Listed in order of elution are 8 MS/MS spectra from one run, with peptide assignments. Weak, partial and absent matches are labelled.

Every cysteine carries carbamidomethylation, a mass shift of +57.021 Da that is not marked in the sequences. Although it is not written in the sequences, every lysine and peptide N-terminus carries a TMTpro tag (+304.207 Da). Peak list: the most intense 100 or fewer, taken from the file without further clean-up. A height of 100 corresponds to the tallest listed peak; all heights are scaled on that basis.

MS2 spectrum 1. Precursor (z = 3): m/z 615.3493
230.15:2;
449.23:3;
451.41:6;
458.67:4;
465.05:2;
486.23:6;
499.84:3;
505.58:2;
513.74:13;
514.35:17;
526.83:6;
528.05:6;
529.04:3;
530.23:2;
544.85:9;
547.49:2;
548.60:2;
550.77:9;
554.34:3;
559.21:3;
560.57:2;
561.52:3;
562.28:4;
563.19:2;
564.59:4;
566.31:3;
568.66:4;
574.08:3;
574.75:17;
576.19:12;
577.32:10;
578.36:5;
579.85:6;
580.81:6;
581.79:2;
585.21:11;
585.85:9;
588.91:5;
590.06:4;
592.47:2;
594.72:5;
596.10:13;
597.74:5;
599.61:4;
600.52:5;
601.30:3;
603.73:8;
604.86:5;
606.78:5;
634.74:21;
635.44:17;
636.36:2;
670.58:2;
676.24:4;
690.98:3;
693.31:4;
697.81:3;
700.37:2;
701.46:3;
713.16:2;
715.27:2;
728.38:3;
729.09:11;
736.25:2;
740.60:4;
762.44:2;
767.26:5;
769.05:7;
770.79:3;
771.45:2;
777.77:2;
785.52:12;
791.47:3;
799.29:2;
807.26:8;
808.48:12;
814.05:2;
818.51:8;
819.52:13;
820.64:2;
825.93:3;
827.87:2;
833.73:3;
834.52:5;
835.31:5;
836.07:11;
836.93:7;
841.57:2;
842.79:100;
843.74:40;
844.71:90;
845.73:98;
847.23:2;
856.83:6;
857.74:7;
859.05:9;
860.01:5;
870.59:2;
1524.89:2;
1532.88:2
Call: CKEPFNALTR
Match confidence: moderate
Precursor neutral mass: 1843.026 Da
Annotation: 818.51 y7, 513.74 b3^2, 728.38 b7^2

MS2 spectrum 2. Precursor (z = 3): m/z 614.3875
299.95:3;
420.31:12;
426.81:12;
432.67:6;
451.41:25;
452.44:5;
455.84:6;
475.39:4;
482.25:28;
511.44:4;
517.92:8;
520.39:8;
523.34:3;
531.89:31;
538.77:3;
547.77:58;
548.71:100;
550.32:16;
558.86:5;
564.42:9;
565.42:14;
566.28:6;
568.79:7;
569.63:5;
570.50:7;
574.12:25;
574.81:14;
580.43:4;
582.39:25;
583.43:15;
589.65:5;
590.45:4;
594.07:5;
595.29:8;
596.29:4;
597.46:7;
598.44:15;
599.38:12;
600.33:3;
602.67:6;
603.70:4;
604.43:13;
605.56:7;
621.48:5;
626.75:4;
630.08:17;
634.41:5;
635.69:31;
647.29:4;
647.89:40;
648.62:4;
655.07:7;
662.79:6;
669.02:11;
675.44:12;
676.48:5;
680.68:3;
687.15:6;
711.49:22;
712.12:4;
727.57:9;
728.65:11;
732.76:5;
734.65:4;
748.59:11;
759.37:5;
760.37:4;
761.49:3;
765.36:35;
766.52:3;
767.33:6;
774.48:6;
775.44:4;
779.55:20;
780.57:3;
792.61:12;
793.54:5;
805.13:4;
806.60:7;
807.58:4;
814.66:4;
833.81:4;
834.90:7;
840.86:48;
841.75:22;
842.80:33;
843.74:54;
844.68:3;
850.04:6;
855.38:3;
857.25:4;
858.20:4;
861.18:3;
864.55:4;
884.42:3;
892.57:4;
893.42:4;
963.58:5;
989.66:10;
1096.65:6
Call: DKPLPVPPTLR
Match confidence: moderate
Precursor neutral mass: 1840.141 Da
Annotation: 779.55 y7, 892.57 y8, 989.66 y9, 711.49 y10^2, 420.31 b1, 426.81 b2^2, 531.89 b4^2, 630.08 b6^2, 780.57 y7 isotope

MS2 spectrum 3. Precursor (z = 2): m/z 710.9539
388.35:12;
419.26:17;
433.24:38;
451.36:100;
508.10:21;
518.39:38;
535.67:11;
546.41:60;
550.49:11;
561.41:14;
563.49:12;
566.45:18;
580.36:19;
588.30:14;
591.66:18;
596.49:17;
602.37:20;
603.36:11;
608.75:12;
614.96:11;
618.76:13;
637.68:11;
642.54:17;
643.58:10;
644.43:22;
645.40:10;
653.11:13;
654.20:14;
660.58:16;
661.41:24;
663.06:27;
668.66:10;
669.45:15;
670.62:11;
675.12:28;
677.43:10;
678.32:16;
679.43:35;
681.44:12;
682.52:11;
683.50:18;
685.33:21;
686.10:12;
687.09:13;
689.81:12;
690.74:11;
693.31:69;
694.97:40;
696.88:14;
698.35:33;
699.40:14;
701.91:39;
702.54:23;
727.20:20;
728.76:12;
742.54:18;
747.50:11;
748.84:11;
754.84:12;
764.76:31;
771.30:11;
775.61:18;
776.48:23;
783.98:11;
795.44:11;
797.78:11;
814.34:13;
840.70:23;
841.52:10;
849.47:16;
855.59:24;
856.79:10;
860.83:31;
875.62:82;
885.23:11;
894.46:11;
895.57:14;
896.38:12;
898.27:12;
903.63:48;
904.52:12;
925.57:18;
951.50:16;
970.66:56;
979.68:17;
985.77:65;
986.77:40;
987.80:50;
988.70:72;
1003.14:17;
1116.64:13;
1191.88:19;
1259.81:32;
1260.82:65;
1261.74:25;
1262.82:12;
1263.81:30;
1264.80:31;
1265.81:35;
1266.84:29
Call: QLPVLDK
Match confidence: weak
Precursor neutral mass: 1419.893 Da
Annotation: 451.36 y1, 566.45 y2, 679.43 y3, 875.62 y5, 988.70 y6, 433.24 b1, 546.41 b2, 742.54 b4, 855.59 b5, 970.66 b6, 661.41 y3-18, 518.39 a2, 701.91 p-18^2

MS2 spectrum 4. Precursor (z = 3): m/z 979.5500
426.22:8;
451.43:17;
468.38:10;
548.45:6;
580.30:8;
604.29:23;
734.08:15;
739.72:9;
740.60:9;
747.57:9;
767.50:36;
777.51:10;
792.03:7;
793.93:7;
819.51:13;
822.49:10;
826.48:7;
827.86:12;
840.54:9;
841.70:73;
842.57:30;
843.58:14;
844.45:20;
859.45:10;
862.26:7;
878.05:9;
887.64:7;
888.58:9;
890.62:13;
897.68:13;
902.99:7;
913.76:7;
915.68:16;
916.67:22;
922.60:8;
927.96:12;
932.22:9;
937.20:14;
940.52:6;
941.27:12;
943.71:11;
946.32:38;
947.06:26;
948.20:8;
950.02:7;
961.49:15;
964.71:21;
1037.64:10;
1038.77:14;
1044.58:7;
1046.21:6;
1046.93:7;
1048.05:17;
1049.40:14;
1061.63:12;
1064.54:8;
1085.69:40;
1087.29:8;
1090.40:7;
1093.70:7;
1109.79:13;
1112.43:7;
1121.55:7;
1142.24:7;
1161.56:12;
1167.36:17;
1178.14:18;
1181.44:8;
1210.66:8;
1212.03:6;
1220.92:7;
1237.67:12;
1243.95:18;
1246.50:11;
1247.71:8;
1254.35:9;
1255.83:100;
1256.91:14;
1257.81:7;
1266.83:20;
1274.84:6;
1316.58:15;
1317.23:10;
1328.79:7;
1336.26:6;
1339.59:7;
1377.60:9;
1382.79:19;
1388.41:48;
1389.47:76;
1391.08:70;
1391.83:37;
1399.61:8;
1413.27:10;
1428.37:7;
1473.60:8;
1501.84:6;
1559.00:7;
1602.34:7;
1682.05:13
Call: unidentified
Precursor neutral mass: 2935.628 Da

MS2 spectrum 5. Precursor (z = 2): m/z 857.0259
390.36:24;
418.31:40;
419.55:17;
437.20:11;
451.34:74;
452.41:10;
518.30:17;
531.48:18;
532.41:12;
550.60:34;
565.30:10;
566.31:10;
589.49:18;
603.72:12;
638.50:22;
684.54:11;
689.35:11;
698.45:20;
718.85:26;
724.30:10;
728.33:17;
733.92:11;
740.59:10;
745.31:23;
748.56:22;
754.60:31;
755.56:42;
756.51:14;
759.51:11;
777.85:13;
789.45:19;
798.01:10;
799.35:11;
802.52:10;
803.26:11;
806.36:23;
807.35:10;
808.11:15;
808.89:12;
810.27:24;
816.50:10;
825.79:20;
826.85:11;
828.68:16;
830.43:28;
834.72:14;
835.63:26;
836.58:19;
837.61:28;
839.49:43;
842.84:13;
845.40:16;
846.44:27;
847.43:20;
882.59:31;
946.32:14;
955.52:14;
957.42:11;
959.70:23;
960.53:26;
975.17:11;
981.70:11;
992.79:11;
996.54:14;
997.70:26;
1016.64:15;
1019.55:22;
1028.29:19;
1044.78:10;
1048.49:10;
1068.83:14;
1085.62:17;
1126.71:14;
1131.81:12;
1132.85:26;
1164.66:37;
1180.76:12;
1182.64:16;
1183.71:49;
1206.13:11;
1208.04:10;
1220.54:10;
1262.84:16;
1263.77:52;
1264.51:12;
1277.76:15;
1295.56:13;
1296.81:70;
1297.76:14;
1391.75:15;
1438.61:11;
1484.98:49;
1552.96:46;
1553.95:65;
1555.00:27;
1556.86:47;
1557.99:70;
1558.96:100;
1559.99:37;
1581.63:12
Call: no peptide assigned
Precursor neutral mass: 1712.037 Da

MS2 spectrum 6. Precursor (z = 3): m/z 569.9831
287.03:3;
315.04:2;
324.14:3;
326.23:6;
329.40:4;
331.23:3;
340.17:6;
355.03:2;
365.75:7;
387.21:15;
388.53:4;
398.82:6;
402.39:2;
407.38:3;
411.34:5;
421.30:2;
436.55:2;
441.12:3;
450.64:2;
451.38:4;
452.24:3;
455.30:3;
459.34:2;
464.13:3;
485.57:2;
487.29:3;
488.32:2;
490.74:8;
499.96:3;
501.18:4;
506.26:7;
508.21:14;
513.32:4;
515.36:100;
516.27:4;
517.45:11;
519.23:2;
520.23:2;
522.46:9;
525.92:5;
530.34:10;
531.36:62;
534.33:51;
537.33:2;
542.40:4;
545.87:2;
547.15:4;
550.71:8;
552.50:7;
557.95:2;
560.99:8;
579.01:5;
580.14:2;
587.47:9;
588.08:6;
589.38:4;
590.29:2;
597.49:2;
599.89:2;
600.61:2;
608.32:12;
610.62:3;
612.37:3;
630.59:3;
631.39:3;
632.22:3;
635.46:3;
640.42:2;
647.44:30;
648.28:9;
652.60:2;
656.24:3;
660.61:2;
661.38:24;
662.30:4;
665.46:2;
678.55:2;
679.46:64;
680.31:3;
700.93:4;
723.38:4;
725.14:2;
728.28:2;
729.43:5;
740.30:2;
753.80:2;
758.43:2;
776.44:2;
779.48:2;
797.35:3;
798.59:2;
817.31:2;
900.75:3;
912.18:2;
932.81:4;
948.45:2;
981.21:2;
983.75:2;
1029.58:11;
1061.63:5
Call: unassigned
Precursor neutral mass: 1706.927 Da

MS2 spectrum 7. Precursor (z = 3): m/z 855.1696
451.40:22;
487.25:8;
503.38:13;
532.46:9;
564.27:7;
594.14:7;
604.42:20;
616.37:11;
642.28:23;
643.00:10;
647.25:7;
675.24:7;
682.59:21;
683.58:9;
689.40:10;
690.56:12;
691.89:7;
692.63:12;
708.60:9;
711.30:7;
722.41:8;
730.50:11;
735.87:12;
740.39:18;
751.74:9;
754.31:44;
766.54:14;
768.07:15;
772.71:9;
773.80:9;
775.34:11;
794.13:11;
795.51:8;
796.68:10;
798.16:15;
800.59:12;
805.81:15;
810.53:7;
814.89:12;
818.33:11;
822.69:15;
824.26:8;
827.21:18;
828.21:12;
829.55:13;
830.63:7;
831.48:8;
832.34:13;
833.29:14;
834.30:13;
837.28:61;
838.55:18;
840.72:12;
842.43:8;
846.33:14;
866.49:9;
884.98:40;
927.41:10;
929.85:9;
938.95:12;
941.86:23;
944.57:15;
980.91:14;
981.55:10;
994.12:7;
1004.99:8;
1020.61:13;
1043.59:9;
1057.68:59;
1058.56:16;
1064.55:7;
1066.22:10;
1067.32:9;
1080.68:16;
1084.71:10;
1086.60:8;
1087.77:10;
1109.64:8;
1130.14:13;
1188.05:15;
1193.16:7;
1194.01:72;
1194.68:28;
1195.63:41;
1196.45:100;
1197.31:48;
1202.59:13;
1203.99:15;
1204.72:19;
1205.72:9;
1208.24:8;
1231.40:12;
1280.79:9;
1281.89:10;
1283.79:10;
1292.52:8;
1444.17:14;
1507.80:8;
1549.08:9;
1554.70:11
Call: no reliable match
Precursor neutral mass: 2562.487 Da

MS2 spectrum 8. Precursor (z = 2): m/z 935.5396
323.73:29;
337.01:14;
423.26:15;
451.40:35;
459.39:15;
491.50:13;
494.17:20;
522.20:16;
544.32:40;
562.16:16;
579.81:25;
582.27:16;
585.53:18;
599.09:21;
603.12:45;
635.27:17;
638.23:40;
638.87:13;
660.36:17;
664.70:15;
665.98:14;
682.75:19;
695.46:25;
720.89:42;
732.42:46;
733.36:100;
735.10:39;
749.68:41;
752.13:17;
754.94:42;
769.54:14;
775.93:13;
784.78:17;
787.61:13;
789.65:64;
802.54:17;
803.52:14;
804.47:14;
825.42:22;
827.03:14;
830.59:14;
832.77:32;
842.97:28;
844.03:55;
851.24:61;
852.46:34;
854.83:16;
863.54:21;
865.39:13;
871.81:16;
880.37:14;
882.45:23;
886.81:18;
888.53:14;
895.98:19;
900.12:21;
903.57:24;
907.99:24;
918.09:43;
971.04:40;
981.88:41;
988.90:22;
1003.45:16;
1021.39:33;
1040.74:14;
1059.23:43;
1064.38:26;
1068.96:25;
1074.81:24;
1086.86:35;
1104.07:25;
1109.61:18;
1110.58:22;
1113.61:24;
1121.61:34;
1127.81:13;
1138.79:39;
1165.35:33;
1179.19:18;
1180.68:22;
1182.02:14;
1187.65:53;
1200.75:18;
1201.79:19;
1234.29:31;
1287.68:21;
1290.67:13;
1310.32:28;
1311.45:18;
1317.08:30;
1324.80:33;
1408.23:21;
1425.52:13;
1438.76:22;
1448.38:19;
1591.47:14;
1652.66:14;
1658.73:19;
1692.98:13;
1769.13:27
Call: unidentified
Precursor neutral mass: 1869.065 Da

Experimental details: The origin of the sample is Homo sapiens. Sample conditions: strain: HEK293T; material: cell lysate, soluble fraction after heating; treatment: thermal gradient 42-62 °C (PISA); fraction: 2. Peptides were produced with trypsin as the protease. Instrument = Orbitrap Eclipse; fragmentation = CID. Low-resolution MS/MS; allow 0.5 m/z on fragment masses.